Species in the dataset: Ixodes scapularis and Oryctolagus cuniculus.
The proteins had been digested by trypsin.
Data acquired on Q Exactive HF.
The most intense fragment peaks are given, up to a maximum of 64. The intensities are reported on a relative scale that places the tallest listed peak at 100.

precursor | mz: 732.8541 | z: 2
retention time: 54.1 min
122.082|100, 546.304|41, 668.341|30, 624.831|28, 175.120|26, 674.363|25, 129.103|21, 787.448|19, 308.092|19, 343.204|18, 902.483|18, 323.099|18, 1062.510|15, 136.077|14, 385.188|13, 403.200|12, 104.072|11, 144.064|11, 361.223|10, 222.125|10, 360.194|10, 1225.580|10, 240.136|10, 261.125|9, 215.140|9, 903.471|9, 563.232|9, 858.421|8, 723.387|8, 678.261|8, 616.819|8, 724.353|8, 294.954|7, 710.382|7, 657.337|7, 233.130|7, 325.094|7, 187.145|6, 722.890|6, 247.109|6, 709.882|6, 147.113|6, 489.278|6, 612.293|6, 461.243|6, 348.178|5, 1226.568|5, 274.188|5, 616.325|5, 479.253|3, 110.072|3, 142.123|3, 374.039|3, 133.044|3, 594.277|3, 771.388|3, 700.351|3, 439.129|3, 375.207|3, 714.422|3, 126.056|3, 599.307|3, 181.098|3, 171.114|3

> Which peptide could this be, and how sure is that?
[Gln->pyro-Glu]-QKYC[Carbamidomethyl]DLQGQSVR - 99%

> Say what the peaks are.
133.044,C(cam) immonium
136.077,Y immonium
175.120,y1
222.125,b2-18
240.136,b2
274.188,y2
361.223,y3
375.207,a3
385.188,b3-18
403.200,b3
439.129,internal YC[Carbamidomethyl]D
489.278,y4
546.304,y5
563.232,b4
657.337,y6-17
674.363,y6
678.261,b5
787.448,y7
902.483,y8
1062.510,y9
1225.580,y10

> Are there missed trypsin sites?
The count is 1, after K2.